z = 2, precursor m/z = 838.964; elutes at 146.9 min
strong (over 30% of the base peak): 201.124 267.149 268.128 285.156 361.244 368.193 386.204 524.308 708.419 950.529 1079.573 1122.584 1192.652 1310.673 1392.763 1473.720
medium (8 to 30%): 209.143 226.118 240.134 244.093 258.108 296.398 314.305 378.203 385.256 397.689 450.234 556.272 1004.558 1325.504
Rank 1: NGITVLENQALYTLK
Reliability: firm
Not ruled out: -
PTMs: none
Chemical formula: C75H125N19O24
Calculated monoisotopic mass: 1675.9145 Da
Share of listed intensity explained: 67%
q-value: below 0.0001
From protein: Penicillin-binding protein 2 (mrdA, Q8KEW6)
Location: 60-74
Neutral mass: 1675.913 Da
Assignments:
201.12  internal-TV
244.09  internal-EN
267.15  b3-H2O
268.13  b3-NH3
285.16  b3
361.24  y3
368.19  b4-H2O
378.20  internal-LYT
386.20  b4
524.31  y4
708.42  y6
950.53  y8
1079.57  y9
1192.65  y10
1392.76  y12

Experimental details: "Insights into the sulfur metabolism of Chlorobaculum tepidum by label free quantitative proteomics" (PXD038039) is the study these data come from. Sampled organism(s): Chlorobaculum tepidum TLS. Sample details: material: whole cell lysate; time: 40 hours post incubation. Peptides were generated by digestion with trypsin. Precursors were fragmented using HCD.